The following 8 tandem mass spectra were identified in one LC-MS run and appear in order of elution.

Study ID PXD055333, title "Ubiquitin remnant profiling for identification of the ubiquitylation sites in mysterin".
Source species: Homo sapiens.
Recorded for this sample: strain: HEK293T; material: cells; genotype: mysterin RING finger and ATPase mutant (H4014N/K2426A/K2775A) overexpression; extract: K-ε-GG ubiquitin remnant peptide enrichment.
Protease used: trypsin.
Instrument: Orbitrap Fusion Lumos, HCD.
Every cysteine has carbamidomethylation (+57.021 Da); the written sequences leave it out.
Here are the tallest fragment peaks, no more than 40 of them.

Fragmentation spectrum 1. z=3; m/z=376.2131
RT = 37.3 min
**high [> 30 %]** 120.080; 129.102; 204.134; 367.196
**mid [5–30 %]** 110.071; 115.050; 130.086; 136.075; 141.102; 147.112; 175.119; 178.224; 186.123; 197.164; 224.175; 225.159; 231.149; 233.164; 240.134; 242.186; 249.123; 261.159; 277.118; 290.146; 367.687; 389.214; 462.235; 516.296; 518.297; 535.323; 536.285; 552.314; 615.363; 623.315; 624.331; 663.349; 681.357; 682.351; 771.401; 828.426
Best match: KLFEK[GG]YGK
Confidence in the match: 99%
Other contenders: n/a
Fragment annotation: y1 (147.11), y2 (204.13), y3 (367.20), b2 (242.19), b4 (518.30), y1-H2O (129.10), y1-NH3 (130.09), b2-H2O (224.18), b2-NH3 (225.16), b3-H2O²⁺ (186.12), int. LF-CO (233.16), int. FE-CO (249.12), int. LF (261.16), int. FE (277.12), imm(F) (120.08), imm(Y) (136.08)

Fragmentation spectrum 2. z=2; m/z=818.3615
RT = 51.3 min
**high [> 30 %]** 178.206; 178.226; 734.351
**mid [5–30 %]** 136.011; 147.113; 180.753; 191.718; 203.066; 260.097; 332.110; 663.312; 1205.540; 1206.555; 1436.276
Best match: SDEVDEQVACQEVK
Confidence in the match: 90%
Other contenders: n/a
Fragment annotation: y1 (147.11), y5 (663.31), y6 (734.35), y10 (1205.54), b2 (203.07), b3 (332.11)

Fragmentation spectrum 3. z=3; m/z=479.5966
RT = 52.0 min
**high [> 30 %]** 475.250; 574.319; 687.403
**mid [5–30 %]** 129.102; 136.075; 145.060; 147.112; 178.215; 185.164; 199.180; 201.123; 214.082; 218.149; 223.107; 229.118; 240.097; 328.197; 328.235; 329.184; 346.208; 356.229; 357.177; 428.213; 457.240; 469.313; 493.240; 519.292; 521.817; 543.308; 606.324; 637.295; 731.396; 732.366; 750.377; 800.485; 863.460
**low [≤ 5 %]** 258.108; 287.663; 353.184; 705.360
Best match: GSSYK[GG]LLVEQAK
Confidence in the match: 99%
Other contenders: n/a
Fragment annotation: y1 (147.11), y2 (218.15), y3 (346.21), y4 (475.25), y5 (574.32), y5²⁺ (287.66), y6 (687.40), y7 (800.49), y8²⁺ (521.82), b2 (145.06), b5 (637.30), b6 (750.38), b7 (863.46), y1-H2O (129.10), y2-NH3 (201.12), y3-H2O (328.20), y3-NH3 (329.18), y4-H2O (457.24), b3-H2O (214.08), b6-H2O (732.37), int. VE (229.12), int. EQ-H2O (240.10), int. EQ (258.11), int. K[GG]L-CO (328.24), int. K[GG]L (356.23), int. VEQ (357.18), int. VEQA (428.21), int. K[GG]LL (469.31), int. SYK[GG] (493.24), int. YK[GG]L (519.29), int. SYK[GG]L (606.32), imm(Y) (136.08)

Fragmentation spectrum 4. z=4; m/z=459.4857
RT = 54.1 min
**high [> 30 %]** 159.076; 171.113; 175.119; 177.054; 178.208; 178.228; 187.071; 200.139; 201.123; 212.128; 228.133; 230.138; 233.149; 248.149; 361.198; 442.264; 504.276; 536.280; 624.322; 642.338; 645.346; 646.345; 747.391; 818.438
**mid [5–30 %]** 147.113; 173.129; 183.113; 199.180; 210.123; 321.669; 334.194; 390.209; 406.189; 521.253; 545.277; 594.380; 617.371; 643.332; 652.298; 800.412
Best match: GEELK[GG]GHNTLPSPWR
Confidence in the match: 90%
Other contenders: n/a
Fragment annotation: y1 (175.12), y2 (361.20), y4 (545.28), y5 (642.34), y5²⁺ (321.67), b2 (187.07), y5-H2O (624.32), a2 (159.08)

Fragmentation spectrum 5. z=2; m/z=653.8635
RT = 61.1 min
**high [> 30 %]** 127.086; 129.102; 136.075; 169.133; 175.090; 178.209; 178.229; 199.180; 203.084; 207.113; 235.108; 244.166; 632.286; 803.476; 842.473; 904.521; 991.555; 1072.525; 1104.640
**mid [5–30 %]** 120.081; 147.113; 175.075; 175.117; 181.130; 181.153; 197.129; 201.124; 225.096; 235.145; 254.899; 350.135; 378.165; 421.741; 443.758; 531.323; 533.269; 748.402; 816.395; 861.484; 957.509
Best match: AMLSTGFK[GG]IPK
Confidence in the match: 99%
Other contenders: n/a
Fragment annotation: y1 (147.11), y2 (244.17), y6 (803.48), y7 (904.52), y8 (991.56), y9 (1104.64), b2 (203.08), y1-H2O (129.10), y7-H2O²⁺ (443.76), a2 (175.09), imm(F) (120.08)
Apparently also in the isolation window: SFDDPIVQTER/2 at m/z 653.82, with y1 (175.12), b2 (235.11), b3 (350.14), y4 (533.27), y7 (842.47), y9 (1072.53)

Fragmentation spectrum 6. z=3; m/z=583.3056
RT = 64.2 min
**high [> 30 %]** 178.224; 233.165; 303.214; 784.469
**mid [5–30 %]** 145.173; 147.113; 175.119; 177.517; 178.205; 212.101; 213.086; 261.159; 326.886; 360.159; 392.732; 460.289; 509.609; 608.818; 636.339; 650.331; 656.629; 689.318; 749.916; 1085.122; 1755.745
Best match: FLESPDFQPNIAK[GG]K
Confidence in the match: 90%
Other contenders: n/a
Fragment annotation: y1 (147.11), y3 (460.29), y6 (784.47), y6²⁺ (392.73), y10²⁺ (636.34), b2 (261.16), b6 (689.32), a2 (233.17), int. PN (212.10), int. PD (213.09)

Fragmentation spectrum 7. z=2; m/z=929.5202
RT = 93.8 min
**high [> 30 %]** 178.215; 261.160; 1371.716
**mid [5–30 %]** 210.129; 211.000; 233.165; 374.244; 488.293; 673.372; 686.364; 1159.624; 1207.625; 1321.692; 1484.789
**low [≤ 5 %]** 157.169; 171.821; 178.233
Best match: FLILPDMLK[GG]NAPMLK
Confidence in the match: 90%
Other contenders: n/a
Fragment annotation: y4 (488.29), y6 (673.37), y9 (1159.62), y11 (1371.72), y11²⁺ (686.36), y12 (1484.79), b2 (261.16), b3 (374.24), a2 (233.17)

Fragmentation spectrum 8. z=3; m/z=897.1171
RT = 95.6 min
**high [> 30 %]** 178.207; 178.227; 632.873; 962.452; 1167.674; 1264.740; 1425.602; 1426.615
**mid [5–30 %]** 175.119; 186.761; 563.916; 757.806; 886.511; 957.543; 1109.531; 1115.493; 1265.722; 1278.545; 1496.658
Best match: FSEAEHWLDYFPPLAIQDLK[GG]R
Confidence in the match: 90%
Other contenders: n/a
Fragment annotation: y1 (175.12), y6 (886.51), y7 (957.54), y9 (1167.67), y10 (1264.74), y10²⁺ (632.87), b10 (1278.55), b11 (1425.60), b11+i (1426.62)